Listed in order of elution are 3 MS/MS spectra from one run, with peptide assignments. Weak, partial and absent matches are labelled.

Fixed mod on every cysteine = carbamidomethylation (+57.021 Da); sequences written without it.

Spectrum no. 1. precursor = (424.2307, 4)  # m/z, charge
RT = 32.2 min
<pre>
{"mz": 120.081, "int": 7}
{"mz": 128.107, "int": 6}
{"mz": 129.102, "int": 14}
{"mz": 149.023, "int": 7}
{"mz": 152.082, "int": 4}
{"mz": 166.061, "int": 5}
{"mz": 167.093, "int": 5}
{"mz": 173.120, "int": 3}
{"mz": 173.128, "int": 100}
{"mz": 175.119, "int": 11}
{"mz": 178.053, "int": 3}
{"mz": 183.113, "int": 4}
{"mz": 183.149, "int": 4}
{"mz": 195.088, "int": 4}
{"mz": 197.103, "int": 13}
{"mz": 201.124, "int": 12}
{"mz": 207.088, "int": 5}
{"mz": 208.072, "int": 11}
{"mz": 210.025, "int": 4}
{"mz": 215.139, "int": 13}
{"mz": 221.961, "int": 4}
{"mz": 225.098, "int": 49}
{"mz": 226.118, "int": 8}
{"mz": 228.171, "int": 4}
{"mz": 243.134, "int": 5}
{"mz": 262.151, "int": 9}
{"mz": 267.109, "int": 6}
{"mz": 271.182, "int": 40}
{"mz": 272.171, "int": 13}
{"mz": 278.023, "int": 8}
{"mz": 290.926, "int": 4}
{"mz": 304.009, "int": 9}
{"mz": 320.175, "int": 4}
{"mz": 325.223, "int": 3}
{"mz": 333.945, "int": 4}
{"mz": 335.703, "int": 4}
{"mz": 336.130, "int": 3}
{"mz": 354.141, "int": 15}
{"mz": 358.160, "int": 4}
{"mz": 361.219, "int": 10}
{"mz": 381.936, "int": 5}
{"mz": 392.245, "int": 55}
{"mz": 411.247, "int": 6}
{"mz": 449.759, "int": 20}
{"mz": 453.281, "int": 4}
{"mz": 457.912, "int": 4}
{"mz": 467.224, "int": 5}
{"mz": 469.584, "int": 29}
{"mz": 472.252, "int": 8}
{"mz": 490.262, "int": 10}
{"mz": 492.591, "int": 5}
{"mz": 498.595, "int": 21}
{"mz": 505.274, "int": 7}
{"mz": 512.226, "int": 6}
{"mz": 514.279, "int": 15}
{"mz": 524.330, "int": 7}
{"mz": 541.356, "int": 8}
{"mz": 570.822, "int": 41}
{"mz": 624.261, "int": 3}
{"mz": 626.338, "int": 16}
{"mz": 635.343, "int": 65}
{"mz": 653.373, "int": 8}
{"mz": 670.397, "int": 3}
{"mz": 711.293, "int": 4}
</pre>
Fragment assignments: 173.128 = a(2); 175.119 = y(1); 183.113 = b(2)-H2O; 197.103 = internal SH-CO; 201.124 = b(2); 207.088 = internal SH-H2O; 215.139 = internal EL-CO; 225.098 = internal SH; 243.134 = internal EL; 267.109 = internal HE; 271.182 = y(4)(2+); 272.171 = y(2); 335.703 = y(5)(2+); 336.130 = internal SHE-H2O; 354.141 = internal SHE; 358.160 = internal LED; 392.245 = y(6)(2+); 411.247 = y(3)-NH3; 449.759 = y(7)(2+); 467.224 = internal LSHE; 469.584 = y(11)(3+); 498.595 = y(12)(3+); 505.274 = y(8)-H2O(2+); 514.279 = y(8)(2+); 524.330 = y(4)-NH3; 541.356 = y(4); 570.822 = y(9)(2+); 626.338 = y(10)-H2O(2+); 635.343 = y(10)(2+); 653.373 = y(5)-NH3; 670.397 = y(5)
Plausible peptides:
1. SLSHELEDLEIRPR, probability 0.90

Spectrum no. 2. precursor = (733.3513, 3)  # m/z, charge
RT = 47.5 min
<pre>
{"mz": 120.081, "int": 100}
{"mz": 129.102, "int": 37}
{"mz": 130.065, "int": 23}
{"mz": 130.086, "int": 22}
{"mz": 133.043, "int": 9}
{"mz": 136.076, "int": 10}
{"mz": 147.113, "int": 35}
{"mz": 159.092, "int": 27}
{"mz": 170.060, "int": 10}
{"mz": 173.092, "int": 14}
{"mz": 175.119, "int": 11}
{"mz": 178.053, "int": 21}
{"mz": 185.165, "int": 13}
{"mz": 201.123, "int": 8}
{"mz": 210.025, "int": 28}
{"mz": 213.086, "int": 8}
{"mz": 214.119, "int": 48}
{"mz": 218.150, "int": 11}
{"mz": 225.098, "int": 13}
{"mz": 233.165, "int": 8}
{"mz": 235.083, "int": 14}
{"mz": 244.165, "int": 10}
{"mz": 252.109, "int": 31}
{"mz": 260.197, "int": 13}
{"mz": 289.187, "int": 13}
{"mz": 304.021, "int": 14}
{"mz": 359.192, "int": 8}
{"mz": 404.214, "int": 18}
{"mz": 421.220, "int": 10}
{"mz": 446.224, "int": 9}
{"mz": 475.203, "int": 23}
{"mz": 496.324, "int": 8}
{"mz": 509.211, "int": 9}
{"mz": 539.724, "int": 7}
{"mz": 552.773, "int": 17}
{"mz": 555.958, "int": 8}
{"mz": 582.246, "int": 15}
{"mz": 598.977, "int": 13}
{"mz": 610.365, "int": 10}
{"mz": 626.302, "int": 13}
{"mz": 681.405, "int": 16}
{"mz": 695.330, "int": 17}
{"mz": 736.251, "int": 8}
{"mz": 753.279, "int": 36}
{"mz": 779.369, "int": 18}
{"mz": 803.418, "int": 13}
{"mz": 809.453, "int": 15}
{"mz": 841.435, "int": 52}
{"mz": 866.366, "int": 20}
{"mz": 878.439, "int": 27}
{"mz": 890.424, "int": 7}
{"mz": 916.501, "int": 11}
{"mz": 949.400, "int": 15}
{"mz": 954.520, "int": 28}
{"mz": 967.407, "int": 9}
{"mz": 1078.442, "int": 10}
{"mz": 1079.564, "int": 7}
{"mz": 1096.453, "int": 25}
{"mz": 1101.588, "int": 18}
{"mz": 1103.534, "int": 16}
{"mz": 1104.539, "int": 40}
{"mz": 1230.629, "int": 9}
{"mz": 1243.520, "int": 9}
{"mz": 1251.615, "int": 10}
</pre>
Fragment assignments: nothing assigned
Plausible peptides: no confident match
Several fragments fit a peptide of similar m/z: NHQEEDLTEFLCANHVLK, charge 3, m/z 733.02; its peaks: 147.113 = y(1); 252.109 = b(2); 260.197 = y(2); 496.324 = y(4); 509.211 = b(4); 610.365 = y(5); 681.405 = y(6); 753.279 = b(6); 841.435 = y(7); 866.366 = b(7); 954.520 = y(8); 967.407 = b(8); 1096.453 = b(9); 1101.588 = y(9); 1230.629 = y(10); 1243.520 = b(10)

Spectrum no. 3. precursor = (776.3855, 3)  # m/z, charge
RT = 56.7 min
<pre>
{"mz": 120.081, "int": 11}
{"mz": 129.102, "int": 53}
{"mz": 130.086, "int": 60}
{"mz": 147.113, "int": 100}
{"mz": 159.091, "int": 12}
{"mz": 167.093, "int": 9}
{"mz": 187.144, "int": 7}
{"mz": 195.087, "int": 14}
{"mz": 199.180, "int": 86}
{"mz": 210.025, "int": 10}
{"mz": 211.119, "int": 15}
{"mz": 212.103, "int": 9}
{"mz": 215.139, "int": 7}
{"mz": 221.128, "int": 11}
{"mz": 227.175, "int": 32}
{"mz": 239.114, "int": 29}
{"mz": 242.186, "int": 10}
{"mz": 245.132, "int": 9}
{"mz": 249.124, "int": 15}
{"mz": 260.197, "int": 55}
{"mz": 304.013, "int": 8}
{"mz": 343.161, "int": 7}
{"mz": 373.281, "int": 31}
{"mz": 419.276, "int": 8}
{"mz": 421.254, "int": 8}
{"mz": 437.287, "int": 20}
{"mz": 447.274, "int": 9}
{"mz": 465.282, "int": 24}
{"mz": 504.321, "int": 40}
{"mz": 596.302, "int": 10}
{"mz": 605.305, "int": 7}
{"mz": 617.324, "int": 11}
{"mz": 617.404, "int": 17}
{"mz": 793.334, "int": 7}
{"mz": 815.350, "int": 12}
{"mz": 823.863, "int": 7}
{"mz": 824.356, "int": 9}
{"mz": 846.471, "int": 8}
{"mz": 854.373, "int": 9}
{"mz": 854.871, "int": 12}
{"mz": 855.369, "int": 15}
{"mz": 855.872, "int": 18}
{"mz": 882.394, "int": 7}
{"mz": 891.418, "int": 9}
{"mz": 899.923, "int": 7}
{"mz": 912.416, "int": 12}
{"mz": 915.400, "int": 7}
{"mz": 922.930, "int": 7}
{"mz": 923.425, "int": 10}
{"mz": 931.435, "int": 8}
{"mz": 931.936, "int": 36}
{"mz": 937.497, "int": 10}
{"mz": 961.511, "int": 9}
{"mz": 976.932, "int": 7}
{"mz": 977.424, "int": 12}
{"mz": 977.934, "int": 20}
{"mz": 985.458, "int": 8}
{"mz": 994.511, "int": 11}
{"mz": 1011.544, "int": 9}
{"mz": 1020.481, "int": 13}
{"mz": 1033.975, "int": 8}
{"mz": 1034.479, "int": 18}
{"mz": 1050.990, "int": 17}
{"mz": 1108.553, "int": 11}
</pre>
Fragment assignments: nothing assigned
Plausible peptides: no reliable match

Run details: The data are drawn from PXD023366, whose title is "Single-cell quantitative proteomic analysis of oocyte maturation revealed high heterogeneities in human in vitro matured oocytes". Origin (species): Homo sapiens. Single oocytes lysed in RapiGest, reduced with DTT, alkylated with iodoacetamide, digested with trypsin, desalted on StageTips; label-free LC-MS/MS on a Q Exactive HF. Recorded for this sample: material: oocyte (single cell); time: metaphase II; treatment: in vivo maturation. Cleavage enzyme: trypsin. Spectra from Q Exactive HF, fragmentation method HCD.